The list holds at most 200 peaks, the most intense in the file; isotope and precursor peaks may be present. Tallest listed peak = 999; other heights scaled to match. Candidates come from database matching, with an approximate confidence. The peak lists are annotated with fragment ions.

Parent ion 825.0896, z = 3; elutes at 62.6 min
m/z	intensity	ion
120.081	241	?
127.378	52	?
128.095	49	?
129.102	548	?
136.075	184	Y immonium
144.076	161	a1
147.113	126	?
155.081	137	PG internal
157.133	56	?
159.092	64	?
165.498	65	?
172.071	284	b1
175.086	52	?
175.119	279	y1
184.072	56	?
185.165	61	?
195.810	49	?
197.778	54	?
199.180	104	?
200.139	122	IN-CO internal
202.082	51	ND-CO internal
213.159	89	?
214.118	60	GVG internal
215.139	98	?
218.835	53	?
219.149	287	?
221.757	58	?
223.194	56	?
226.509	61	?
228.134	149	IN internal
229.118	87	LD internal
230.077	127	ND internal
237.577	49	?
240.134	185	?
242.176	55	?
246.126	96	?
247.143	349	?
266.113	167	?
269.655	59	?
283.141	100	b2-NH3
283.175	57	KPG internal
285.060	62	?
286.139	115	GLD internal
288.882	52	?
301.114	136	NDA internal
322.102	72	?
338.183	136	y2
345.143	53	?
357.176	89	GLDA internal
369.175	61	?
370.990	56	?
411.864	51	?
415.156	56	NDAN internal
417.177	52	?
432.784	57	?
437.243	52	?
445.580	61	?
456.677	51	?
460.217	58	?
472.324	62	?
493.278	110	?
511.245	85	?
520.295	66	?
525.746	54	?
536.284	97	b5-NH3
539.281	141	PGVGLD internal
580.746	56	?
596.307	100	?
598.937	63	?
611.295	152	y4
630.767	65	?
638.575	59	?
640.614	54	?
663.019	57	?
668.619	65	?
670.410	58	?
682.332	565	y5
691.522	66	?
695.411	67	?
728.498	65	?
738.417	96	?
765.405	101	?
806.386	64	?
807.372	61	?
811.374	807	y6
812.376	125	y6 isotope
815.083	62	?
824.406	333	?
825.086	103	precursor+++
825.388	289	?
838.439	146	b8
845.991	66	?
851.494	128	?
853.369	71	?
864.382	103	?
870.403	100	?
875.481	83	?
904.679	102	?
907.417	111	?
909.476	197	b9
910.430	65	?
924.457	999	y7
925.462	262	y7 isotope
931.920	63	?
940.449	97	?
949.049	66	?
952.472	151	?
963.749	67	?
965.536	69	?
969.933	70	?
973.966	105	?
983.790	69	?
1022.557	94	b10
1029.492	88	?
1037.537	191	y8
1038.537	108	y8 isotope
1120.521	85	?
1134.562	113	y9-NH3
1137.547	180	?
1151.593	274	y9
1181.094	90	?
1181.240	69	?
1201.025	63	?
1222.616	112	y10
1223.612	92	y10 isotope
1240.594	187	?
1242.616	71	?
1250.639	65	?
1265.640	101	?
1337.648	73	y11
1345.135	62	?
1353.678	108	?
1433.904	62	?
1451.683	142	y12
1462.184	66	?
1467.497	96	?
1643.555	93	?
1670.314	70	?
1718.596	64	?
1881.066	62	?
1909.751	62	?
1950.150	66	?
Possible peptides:
  [Carbamyl]-QKPGVGLDAINDANLLEAC[Carbamidomethyl]IYR [0.99]
Modified residues: carbamylation on the N-terminus and carbamidomethylation on C19 | Precursor error: +1.6 ppm | Intensity explained: 43% | Bonds covered: 14 of 21

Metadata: organism=Homo sapiens. Sample conditions: clinical group: histologically normal; time: fetal; material: testis; extract: basic reversed-phase peptide fractionation; method: basic reversed-phase fractionation, LTQ Orbitrap Elite; fraction: 11. Precursor fragmentation: HCD.